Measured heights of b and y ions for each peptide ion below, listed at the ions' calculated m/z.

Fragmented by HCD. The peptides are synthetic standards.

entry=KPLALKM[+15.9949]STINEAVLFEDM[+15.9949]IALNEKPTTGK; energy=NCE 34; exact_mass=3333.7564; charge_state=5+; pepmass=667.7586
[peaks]
1171.668	109 y11
1058.584	324 y10
987.547	304 y9
911.966	147 y16^2
874.463	323 y8
855.424	246 y15^2
813.468	102 b15^2
781.890	253 y14^2
760.420	139 y7
756.926	397 b14^2
717.369	277 y13^2
707.392	849 b13^2
671.874	492 b12^2
659.855	183 y12^2
631.377	205 y6
607.352	311 b11^2
586.338	116 y11^2
570.619	70 y15^3
550.331	96 b10^2
529.796	183 y10^2
523.360	310 b5
503.282	1000 y5
494.277	96 y9^2
493.789	89 b9^2
448.251	42 b12^3
437.735	38 y8^2
410.276	116 b4
406.230	53 y4
339.239	145 b3
305.182	198 y3
254.145	44 y7^3
226.155	167 b2
204.134	188 y2
147.113	272 y1
$$$$

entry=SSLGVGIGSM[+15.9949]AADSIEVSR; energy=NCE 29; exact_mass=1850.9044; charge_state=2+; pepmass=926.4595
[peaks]
1507.742	97 y15
1408.674	723 y14
1351.652	187 y13
1238.568	1000 y12
1181.547	219 y11
1094.515	142 y10
947.479	338 y9
905.440	97 b10
876.442	193 y8
805.405	284 y7
782.885	97 y16^2
690.378	520 y6
501.267	122 b6
490.262	422 y4
444.245	132 b5
361.219	106 y3
345.177	421 b4
262.151	212 y2
175.119	152 y1
$$$$

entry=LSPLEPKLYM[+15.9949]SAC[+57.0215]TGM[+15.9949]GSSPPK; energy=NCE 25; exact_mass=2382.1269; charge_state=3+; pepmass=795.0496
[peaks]
1195.508	78 y12
1135.529	121 y21^2
1092.013	858 y20^2
1043.486	277 y19^2
1037.439	578 y10
986.944	490 y18^2
922.423	1000 y17^2
877.408	307 y9
776.361	379 y8
719.339	74 y7
572.304	96 y6
540.303	155 b5
519.223	193 y10^2
439.208	79 y9^2
428.250	81 y4
341.218	405 y3
298.176	61 b3
244.166	83 y2
201.123	433 b2
$$$$

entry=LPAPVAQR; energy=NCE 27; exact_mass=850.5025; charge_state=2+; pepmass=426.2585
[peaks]
738.426	213 y7
641.373	567 y6
570.336	944 y5
369.716	1000 y7^2
321.190	146 y6^2
285.672	750 y5^2
282.181	206 b3
211.144	335 b2
175.119	108 y1
$$$$

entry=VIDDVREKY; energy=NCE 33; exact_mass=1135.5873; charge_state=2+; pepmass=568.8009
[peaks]
1037.526	217 y8
955.521	43 b8
924.442	1000 y7
827.426	28 b7
809.415	190 y6
694.388	496 y5
595.320	63 y4
519.267	173 y8^2
462.725	58 y7^2
443.214	26 b4
405.211	28 y6^2
347.698	25 y5^2
328.187	27 b3
310.176	34 y2
213.160	129 b2
182.081	120 y1
$$$$

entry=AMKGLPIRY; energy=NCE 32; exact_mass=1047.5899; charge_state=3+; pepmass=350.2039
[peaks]
846.520	30 y7
718.425	283 y6
661.403	35 y5
548.319	1000 y4
501.285	160 b5
451.266	968 y3
423.763	22 y7^2
388.201	250 b4
338.182	351 y2
331.180	20 b3
274.663	330 y4^2
203.085	36 b2
182.081	27 y1
$$$$

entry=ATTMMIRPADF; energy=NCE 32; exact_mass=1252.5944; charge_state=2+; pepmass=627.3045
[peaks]
1182.565	9 y10
1088.523	40 b10
1081.517	396 y9
980.469	490 y8
973.496	27 b9
902.459	5 b8
849.429	1000 y7
805.406	196 b7
718.388	667 y6
649.305	6 b6
605.304	432 y5
536.221	21 b5
490.738	22 y8^2
449.203	215 y4
425.218	6 y7^2
405.180	59 b4
352.150	7 y3
281.113	77 y2
274.140	87 b3
173.092	142 b2
166.086	92 y1
$$$$

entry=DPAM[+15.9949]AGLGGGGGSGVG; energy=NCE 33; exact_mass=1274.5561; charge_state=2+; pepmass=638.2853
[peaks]
1101.463	414 b14
1044.442	67 b13
957.409	234 b12
900.388	218 b11
843.367	335 b10
786.345	370 b9
729.324	564 b8
672.302	1000 b7
604.269	50 y9
559.218	489 b6
502.197	440 b5
490.226	45 y7
431.159	502 b4
319.161	52 y4
284.124	780 b3
232.129	112 y3
213.087	244 b2
175.108	564 y2
$$$$

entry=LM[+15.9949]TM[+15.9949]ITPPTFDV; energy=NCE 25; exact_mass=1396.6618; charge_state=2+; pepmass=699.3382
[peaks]
1280.590	19 b11
1165.563	58 b10
1018.495	53 b9
820.394	22 b7
776.383	99 y7
723.342	354 b6
675.335	1000 y6
622.294	103 b5
578.282	51 y5
509.210	68 b4
481.229	14 y4
380.182	54 y3
362.174	45 b3
261.127	20 b2
233.113	125 y2
118.086	19 y1
$$$$

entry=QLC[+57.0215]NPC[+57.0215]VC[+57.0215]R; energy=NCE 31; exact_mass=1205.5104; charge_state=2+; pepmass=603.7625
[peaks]
1078.459	45 y8
965.375	638 y7
805.344	393 y6
691.301	1000 y5
594.249	90 y4
483.191	14 y7^2
434.218	75 y3
402.181	58 b3
346.154	173 y5^2
335.150	129 y2
242.150	86 b2
175.119	61 y1
$$$$